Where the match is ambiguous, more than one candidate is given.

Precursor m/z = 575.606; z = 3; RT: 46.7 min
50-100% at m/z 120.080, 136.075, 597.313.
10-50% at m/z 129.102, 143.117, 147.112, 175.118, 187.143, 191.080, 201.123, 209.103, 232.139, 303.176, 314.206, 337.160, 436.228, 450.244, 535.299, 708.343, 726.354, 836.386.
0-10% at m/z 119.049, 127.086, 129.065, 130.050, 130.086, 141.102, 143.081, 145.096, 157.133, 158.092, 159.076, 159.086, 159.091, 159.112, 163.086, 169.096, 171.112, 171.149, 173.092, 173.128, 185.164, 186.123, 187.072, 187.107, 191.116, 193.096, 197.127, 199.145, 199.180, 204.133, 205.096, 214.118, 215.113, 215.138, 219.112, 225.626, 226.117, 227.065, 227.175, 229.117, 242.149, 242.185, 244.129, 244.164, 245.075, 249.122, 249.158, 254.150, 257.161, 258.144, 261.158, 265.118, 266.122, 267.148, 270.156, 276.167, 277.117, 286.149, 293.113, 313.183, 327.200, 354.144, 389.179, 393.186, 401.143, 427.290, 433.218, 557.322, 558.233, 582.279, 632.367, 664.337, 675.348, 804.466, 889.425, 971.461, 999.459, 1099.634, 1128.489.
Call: AHQVVEDGYEFFAGR 0.99
Modified residues: none
Molecular formula: C78H109N21O24
Calculated monoisotopic mass: 1723.7954 Da
Intensity explained: 62%
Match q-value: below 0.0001
Peak identities:
* 120.080 = immonium F
* 129.065 = int(AG)
* 136.075 = immonium Y
* 158.092 = y1-NH3+
* 171.149 = int(VV-CO)
* 175.118 = y1+
* 191.116 = int(FA-CO)
* 199.145 = int(VV)
* 201.123 = int(VE-CO)
* 209.103 = b2+
* 215.113 = y2-NH3+
* 219.112 = int(FA)
* 225.626 = y4++
* 227.065 = int(ED-H2O)
* 229.117 = int(VE)
* 232.139 = y2+
* 245.075 = int(ED)
* 249.122 = int(EF-CO)
* 265.118 = int(YE-CO)
* 266.122 = int(HQ)
* 277.117 = int(EF)
* 286.149 = y3-NH3+
* 293.113 = int(YE)
* 303.176 = y3+
* 327.200 = int(QVV)
* 337.160 = b3+
* 433.218 = y4-NH3+
* 436.228 = b4+
* 450.244 = y4+
* 535.299 = b5+
* 597.313 = y5+
* 664.337 = b6+
* 708.343 = y6-H2O+
* 726.354 = y6+
* 836.386 = b8+
* 889.425 = y7+
* 1128.489 = b10+

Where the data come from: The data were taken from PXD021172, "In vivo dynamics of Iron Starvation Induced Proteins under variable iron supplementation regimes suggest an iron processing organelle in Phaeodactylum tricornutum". Source species: Phaeodactylum tricornutum. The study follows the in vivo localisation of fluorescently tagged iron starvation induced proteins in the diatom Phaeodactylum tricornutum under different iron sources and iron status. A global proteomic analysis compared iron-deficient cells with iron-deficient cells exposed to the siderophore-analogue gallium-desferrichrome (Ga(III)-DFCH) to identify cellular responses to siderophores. Sample details: material: cells. The proteins had been digested by trypsin. Instrument: Q Exactive Plus.